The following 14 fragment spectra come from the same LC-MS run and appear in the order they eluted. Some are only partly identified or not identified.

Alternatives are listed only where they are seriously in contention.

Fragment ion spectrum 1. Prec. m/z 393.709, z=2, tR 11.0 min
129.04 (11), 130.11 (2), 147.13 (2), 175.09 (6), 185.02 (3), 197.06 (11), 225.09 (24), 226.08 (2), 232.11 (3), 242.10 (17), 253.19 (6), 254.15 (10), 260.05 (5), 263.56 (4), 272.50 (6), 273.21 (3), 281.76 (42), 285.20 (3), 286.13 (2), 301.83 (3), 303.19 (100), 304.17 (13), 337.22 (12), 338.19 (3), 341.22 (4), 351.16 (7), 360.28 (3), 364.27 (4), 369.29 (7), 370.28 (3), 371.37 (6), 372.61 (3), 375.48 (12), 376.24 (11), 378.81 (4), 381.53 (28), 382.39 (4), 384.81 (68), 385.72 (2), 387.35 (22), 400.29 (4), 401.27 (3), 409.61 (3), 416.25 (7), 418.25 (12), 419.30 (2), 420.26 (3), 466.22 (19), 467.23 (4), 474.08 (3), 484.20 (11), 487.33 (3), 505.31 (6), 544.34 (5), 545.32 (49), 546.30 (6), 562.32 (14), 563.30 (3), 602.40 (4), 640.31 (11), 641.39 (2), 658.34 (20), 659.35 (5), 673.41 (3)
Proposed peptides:
#1 [Gln->pyro-Glu]-QLGSDRK (95%)
Modified residues: cyclisation to pyroglutamate on the N-terminus
Formula: C32H55N11O12
Bond coverage: 5 of 6
Peak identities: 303.19 y_2+, 384.81 precursor-H2O++, 281.76 y_5++, 225.09 b_2+, 658.34 y_6-NH3+, 466.22 b_5-H2O+, 562.32 y_5+, 418.25 y_3+, 129.04 y_1-H2O+, 484.20 b_5+, 197.06 a_2+, 640.31 b_6+, 254.15 a_3+, 351.16 b_4-H2O+, 369.29 b_4+, 505.31 y_4+, 544.34 y_5-H2O+, 659.35 y_6-NH3+ M+1, 341.22 a_4+, 285.20 y_2-H2O+, 487.33 y_4-H2O+, 563.30 y_5+ M+1, 641.39 b_6+ M+1, 419.30 y_3+ M+1, 147.13 y_1+

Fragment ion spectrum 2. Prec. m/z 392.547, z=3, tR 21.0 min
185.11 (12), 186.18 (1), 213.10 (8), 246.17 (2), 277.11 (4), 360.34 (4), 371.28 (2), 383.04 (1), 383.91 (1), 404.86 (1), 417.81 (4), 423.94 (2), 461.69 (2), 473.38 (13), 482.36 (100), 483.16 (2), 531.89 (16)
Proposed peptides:
#1 LVEDIDSTKR (95%)
Modified residues: none
Formula: C49H86N14O19
Bond coverage: 4 of 9
Peak identities: 482.36 y_8++, 531.89 y_9++, 473.38 y_4-H2O+ or y_8-H2O++, 185.11 a_2+, 213.10 b_2+, 360.34 y_6++, 417.81 y_7++

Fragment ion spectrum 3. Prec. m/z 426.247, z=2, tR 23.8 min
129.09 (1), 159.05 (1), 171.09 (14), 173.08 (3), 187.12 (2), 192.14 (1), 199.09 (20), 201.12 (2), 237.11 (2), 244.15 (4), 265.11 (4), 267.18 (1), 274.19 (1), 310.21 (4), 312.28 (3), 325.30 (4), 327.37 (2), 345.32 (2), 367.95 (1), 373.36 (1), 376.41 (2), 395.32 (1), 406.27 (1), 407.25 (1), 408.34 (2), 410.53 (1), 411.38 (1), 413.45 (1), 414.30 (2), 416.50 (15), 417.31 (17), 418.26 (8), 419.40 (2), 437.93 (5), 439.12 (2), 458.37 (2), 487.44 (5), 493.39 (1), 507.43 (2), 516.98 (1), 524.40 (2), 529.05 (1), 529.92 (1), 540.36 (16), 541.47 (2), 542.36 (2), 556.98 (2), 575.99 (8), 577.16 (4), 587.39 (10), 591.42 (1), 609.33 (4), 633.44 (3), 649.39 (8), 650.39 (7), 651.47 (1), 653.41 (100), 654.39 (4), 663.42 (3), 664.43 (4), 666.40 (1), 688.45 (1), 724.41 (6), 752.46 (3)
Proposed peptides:
#1 VVITEYK (85%)
Modified residues: none
Formula: C40H66N8O12
Bond coverage: 4 of 6
Peak identities: 653.41 y_5+, 199.09 b_2+, 417.31 precursor-H2O++, 540.36 y_4+, 171.09 a_2+, 654.39 y_5+ M+1, 310.21 y_2+, 752.46 y_6+, 312.28 b_3+, 541.47 y_4+ M+1

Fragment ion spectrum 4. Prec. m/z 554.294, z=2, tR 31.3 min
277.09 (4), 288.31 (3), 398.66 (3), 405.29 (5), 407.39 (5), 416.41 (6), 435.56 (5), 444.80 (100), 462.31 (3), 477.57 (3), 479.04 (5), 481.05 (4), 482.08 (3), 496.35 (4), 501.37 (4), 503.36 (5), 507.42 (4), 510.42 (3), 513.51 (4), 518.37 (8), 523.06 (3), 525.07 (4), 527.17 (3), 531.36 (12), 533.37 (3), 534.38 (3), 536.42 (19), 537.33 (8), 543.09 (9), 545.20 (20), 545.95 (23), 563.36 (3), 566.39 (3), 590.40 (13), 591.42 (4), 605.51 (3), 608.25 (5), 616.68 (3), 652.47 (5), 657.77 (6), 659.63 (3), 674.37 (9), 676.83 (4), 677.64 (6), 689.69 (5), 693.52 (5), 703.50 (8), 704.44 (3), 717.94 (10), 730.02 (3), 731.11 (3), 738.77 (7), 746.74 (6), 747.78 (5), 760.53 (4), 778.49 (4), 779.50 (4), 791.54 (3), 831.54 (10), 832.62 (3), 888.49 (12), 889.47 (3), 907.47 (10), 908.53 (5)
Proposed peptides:
#1 FEQLSSQIR (95%)
Modified residues: none
Formula: C48H78N14O16
Bond coverage: 5 of 8
Peak identities: 545.20 precursor-H2O++, 590.40 y_5+, 831.54 y_7+, 674.37 b_6-H2O+, 518.37 b_4+, 703.50 y_6+, 503.36 y_4+, 405.29 b_3+, 277.09 b_2+, 591.42 y_5+ M+1, 501.37 b_4-NH3+, 832.62 y_7+ M+1, 704.44 y_6+ M+1, 605.51 b_5+, 288.31 y_2+

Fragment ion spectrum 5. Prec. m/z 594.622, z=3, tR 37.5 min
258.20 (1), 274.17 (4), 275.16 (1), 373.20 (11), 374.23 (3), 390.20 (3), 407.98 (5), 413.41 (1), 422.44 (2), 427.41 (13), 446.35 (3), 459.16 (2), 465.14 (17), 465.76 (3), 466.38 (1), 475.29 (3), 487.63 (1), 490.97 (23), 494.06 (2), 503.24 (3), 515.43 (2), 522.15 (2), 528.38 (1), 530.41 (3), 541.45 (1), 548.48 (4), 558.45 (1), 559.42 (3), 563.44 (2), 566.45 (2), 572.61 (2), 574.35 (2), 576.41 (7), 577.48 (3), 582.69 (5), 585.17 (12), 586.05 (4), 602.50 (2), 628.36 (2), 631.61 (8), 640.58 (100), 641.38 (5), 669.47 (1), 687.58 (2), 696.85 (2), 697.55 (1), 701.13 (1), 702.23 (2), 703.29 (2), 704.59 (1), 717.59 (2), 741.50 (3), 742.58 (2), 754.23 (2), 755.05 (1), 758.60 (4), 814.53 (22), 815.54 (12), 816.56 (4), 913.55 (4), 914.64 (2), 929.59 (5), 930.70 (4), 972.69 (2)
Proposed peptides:
#1 [Gln->pyro-Glu]-QYDLPSDHRLEAAQR (95%)
Modified residues: cyclisation to pyroglutamate on the N-terminus
Formula: C76H116N24O26
Bond coverage: 3 of 14
Peak identities: 640.58 y_11++, 490.97 y_8++, 465.14 y_12+++, 427.41 y_11+++ or y_4-H2O+, 373.20 b_3-NH3+, 631.61 y_11-H2O++, 390.20 b_3+, 503.24 b_4+, 696.85 y_12++

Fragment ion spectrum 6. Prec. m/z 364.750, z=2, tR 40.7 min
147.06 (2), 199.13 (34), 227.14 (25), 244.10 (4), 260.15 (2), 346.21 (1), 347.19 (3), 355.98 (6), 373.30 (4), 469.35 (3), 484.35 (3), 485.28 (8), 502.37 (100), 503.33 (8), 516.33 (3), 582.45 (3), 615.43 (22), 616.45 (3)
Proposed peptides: not identified

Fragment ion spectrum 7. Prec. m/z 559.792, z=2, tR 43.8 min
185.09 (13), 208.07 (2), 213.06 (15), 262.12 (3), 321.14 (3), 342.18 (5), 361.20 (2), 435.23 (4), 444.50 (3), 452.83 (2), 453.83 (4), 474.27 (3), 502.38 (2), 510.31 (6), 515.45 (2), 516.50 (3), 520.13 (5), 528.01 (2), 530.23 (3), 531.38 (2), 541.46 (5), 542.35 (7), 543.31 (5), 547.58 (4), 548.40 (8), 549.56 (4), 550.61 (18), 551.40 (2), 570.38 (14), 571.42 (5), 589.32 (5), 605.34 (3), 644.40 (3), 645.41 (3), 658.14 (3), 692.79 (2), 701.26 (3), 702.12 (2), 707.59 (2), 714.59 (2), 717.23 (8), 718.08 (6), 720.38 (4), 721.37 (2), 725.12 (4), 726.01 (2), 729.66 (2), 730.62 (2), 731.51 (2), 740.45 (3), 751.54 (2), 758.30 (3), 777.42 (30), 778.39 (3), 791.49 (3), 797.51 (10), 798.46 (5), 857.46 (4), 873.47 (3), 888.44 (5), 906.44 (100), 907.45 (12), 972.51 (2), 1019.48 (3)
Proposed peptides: unknown

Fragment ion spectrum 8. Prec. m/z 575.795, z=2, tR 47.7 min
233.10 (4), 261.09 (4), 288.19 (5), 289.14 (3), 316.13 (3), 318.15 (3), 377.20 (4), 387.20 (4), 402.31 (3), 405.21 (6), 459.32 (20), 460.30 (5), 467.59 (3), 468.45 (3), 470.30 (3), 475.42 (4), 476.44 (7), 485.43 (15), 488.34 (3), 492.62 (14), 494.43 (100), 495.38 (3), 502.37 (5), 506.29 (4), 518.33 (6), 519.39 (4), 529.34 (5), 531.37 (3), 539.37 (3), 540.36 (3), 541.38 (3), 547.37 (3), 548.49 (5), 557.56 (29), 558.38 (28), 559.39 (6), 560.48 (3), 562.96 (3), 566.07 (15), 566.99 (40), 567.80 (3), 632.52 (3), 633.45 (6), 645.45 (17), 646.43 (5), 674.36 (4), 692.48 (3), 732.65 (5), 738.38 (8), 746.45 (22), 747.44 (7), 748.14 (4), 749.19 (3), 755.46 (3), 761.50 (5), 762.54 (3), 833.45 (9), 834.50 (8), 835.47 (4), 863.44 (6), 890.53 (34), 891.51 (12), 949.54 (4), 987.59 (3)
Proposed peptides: not identified

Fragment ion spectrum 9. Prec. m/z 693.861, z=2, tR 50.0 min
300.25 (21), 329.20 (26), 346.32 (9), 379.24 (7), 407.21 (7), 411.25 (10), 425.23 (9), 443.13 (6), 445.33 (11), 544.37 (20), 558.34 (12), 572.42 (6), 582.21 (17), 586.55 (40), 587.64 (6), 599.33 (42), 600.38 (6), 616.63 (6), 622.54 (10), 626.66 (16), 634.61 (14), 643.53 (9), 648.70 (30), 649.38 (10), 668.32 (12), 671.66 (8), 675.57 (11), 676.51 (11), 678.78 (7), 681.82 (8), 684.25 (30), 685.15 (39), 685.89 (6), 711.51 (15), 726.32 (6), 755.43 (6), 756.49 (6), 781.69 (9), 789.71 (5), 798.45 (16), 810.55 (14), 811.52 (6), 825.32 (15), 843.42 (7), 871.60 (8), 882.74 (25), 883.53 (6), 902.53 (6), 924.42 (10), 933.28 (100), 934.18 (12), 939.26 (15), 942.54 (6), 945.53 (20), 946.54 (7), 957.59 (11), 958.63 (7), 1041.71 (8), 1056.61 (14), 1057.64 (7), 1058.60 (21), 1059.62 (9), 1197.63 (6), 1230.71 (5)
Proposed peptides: unidentified

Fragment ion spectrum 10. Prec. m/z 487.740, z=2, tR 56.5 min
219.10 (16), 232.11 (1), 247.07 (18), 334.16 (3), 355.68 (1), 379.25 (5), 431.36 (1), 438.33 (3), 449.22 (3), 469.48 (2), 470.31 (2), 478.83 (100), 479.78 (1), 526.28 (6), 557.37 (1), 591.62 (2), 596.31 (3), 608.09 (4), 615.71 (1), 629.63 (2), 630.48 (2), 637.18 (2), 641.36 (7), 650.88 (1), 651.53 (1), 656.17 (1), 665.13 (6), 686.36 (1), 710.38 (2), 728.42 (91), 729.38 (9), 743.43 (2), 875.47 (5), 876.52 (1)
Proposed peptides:
#1 VFDQFYR (40%)
Peak identities: 478.83 precursor-H2O++, 728.42 y_5+, 247.07 b_2+, 219.10 a_2+, 729.38 y_5+ M+1, 875.47 y_6+, 334.16 a_3+, 438.33 y_6++, 596.31 y_4-NH3+, 710.38 y_5-H2O+, 876.52 y_6+ M+1

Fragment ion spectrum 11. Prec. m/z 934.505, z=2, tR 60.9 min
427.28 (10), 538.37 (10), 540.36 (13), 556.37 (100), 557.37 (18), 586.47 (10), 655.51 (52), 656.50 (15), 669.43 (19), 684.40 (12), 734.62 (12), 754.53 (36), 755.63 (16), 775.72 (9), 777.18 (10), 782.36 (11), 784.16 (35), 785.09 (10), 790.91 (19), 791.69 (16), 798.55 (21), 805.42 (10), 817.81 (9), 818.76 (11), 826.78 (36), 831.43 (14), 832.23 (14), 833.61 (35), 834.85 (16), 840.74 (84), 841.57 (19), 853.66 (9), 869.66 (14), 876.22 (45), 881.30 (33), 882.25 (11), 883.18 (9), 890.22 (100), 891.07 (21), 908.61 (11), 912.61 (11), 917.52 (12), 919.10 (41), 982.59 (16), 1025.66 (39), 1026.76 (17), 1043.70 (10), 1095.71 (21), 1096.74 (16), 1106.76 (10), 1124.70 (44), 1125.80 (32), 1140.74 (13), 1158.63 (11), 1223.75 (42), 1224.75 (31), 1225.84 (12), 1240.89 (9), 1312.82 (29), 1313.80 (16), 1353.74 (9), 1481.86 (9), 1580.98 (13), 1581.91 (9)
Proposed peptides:
#1 GKEAGLPSELIEEQVVVA (95%)
Modified residues: none
Formula: C82H138N20O29
Bond coverage: 9 of 17
Peak identities: 890.22 b_17++, 556.37 b_6+, 840.74 b_16++, 1312.82 y_12+, 1095.71 b_11+, 557.37 b_6+ M+1, 1096.74 b_11+ M+1, 1313.80 y_12+ M+1, 982.59 b_10+, 869.66 b_9+, 1580.98 b_15+, 538.37 b_6-H2O+, 1481.86 b_14+, 1581.91 b_15+ M+1, 1353.74 b_13+

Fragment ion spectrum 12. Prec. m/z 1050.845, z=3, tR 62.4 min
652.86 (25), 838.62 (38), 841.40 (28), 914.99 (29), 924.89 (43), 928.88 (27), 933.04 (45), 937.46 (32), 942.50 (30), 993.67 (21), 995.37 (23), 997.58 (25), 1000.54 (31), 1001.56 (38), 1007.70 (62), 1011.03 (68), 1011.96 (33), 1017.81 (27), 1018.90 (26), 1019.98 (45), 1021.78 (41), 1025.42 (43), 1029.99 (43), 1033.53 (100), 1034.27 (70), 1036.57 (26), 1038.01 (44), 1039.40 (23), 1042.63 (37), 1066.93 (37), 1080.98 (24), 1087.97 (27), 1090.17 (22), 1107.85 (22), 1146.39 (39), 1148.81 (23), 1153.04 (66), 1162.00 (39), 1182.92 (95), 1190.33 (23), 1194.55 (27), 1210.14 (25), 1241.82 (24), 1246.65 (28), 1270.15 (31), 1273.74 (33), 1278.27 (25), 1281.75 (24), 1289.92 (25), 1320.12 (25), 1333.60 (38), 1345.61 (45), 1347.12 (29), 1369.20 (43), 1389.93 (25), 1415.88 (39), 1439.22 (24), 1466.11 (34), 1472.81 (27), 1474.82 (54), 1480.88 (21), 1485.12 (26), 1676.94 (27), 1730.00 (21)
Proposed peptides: no confident match

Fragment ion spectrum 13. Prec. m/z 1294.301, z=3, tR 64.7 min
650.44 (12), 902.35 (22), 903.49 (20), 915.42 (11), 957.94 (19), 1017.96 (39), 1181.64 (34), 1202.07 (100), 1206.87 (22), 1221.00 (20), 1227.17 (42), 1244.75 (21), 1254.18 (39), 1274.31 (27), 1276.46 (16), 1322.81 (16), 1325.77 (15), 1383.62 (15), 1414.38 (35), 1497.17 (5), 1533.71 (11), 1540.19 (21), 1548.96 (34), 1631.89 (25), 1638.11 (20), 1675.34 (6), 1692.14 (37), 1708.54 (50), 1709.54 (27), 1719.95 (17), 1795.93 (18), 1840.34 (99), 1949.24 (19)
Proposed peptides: unassigned

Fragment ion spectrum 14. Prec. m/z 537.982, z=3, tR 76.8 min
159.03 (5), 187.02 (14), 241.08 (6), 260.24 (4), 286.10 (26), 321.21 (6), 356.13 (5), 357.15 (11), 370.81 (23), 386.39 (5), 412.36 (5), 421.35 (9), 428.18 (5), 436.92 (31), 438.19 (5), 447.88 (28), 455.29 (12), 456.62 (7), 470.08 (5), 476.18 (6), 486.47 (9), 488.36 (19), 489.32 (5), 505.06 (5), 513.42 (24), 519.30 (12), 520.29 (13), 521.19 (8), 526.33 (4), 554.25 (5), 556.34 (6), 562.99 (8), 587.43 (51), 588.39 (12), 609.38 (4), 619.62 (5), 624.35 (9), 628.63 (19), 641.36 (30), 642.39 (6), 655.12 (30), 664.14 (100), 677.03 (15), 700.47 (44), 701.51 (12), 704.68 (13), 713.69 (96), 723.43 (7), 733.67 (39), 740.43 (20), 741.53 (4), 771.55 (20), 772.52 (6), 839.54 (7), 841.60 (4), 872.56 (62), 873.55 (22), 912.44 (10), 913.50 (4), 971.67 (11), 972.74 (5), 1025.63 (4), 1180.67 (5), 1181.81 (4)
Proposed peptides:
#1 EILAVQEQKAELLK (60%)
Peak identities: 733.67 b_13++, 628.63 y_11++, 677.03 b_12++, 520.29 b_9++, 356.13 b_3+, 526.33 b_5+, 260.24 y_2+

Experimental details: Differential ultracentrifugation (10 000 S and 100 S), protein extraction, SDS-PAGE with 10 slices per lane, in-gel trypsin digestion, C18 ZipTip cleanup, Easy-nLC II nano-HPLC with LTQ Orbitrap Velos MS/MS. Recorded for this sample: run type: fraction series; organism: Methanosaeta and Candidatus Velamenicoccus archaeovorus (enrichment culture); material: cells; medium: methanogenic medium with limonene as carbon source; fraction: gel slice 10. Enzymatic digestion was performed using trypsin. Run on LTQ Orbitrap Velos, fragmented with CID. Fragment masses are of low resolution, good to about 0.5 m/z.